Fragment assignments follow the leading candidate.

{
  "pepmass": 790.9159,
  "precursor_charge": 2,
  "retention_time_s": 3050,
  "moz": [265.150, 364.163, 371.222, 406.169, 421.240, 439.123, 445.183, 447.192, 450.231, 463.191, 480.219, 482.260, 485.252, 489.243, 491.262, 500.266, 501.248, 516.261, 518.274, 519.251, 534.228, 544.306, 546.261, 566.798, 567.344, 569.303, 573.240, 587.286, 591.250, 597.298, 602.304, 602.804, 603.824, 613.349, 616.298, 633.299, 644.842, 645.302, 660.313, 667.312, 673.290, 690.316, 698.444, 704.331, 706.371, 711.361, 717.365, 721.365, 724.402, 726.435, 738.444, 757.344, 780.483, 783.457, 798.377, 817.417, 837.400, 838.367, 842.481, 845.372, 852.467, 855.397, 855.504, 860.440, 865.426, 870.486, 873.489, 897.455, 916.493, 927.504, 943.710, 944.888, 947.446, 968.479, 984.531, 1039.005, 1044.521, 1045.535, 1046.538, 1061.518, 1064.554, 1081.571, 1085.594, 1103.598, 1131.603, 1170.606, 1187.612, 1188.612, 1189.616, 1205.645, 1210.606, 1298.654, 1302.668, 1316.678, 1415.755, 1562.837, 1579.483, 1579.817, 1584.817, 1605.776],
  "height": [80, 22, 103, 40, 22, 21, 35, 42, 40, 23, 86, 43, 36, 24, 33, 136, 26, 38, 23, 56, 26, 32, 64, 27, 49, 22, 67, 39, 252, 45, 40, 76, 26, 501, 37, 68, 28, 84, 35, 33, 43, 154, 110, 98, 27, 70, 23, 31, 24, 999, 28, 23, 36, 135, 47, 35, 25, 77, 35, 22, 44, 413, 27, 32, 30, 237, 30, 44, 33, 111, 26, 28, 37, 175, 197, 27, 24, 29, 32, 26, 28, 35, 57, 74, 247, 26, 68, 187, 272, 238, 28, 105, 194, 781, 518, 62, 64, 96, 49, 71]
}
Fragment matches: 265.150 y(2), 371.222 b(3), 450.231 y(4), 482.260 b(4)-H2O, 485.252 internal EIEL, 500.266 b(4), 597.298 y(5), 613.349 b(5), 698.444 a(6), 726.435 b(6), 783.457 b(7), 798.377 y(8), 837.400 y(9)-H2O, 838.367 y(9)-NH3, 852.467 b(8)-H2O, 855.397 y(9), 870.486 b(8), 927.504 b(9), 968.479 y(10), 984.531 b(10), 1064.554 y(11)-NH3, 1081.571 y(11), 1103.598 a(11), 1131.603 b(11), 1170.606 b(12)-H2O, 1188.612 b(12), 1189.616 b(12) isotope, 1210.606 y(12), 1298.654 b(13)-H2O, 1316.678 b(13), 1415.755 b(14)
Peptide: KEIELIGSGGFGQVF
Probability correct: 99%
PTMs: none; Calculated mass: 1579.8246 Da; Mass error: -4.7 ppm; Observed mass: 1579.817 Da; Order not shown by the fragments: K1-I3

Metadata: The sample was sourced from Homo sapiens. Recorded for this sample: material: pleural effusion cells; clinical group: epithelioid malignant pleural mesothelioma; extract: HLA class I peptides (W6/32 immunoprecipitation). Digestion protocol: none (no protease). Acquisition was done on Bruker Daltonics timsTOF series.